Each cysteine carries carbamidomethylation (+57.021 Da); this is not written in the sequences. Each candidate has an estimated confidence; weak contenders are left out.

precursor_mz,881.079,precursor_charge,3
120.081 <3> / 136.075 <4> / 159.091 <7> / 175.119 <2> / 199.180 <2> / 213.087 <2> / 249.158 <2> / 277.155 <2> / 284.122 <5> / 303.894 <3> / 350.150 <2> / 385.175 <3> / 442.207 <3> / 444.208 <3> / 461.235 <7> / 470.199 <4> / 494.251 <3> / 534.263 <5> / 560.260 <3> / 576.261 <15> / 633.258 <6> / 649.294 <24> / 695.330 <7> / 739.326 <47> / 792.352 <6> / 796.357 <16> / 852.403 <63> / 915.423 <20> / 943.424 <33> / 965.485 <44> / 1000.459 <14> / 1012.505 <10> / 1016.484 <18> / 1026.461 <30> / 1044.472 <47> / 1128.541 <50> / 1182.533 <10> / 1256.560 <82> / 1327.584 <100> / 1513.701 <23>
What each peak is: 120.081 [b2-NH3(2+)], 136.075 [Imm-Y], 159.091 [Imm-W], 213.087 [PD internal], 249.158 [YI-CO internal], 277.155 [YI internal], 284.122 [PDA internal], 350.150 [WY internal], 444.208 [y4-NH3], 461.235 [y4], 470.199 [PDAW internal], 534.263 [b4], 576.261 [y5], 633.258 [PDAWY internal], 649.294 [b5], 739.326 [y6], 796.357 [b6], 852.403 [y7], 943.424 [b7], 965.485 [y8], 1016.484 [a8], 1026.461 [b8-H2O], 1044.472 [b8], 1128.541 [y9], 1256.560 [b10], 1327.584 [b11]
Likeliest peptide: VRYDDFFTPDAWYILYDNEAK (99%)
Chemical formula: C125H169N27O37 | Monoisotopic mass: 2640.2173 Da | Matched intensity: 85% | Cleavages seen: 13 of 20 | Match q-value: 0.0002

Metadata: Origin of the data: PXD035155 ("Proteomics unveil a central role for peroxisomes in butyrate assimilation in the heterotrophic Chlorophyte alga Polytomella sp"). The sample was sourced from Polytomella sp. SAG 198.80. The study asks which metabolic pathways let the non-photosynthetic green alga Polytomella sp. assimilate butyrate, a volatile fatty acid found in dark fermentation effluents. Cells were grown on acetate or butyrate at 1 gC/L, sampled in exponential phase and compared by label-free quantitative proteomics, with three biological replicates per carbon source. The sample: strain: SAG 198.80; material: cells; medium: HAP medium with acetate (1 gC/L); time: exponential growth phase. The sample was digested using trypsin. Recorded on Q Exactive HF.